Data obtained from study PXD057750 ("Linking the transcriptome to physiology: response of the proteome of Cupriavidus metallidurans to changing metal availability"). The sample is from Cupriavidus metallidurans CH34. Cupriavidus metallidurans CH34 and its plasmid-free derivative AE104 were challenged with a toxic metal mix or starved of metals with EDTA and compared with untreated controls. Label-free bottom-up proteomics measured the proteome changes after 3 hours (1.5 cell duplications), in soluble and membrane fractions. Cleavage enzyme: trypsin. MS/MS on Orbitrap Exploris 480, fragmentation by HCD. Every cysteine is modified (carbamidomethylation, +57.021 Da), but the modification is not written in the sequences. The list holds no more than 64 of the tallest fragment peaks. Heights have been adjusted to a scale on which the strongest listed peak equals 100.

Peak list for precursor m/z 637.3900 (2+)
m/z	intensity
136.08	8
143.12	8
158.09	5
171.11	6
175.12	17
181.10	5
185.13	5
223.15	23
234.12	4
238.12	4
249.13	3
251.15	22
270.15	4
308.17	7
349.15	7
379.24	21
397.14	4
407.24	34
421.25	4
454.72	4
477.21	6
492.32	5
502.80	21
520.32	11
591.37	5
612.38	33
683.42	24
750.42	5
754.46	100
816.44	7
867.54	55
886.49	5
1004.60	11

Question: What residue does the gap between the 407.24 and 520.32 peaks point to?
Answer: The spacing comes out at 113.08. That corresponds to leucine or isoleucine (L/I), residue mass 113.08.

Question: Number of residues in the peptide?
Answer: 13 residues in total.

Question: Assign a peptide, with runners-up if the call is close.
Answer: VGIHIAAPGLGIR - confident

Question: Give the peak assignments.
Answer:
* 175.12 = y1
* 612.38 = y6
* 683.42 = y7
* 754.46 = y8
* 867.54 = y9
* 1004.60 = y10
* 502.80 = y10²⁺
* 407.24 = b4
* 520.32 = b5
* 591.37 = b6
* 158.09 = y1-NH3
* 379.24 = a4
* 143.12 = int GI-CO
* 171.11 = int GI
* 185.13 = int IA
* 223.15 = int IH-CO
* 251.15 = int IH
* 308.17 = int GIH
* 421.25 = int GIHI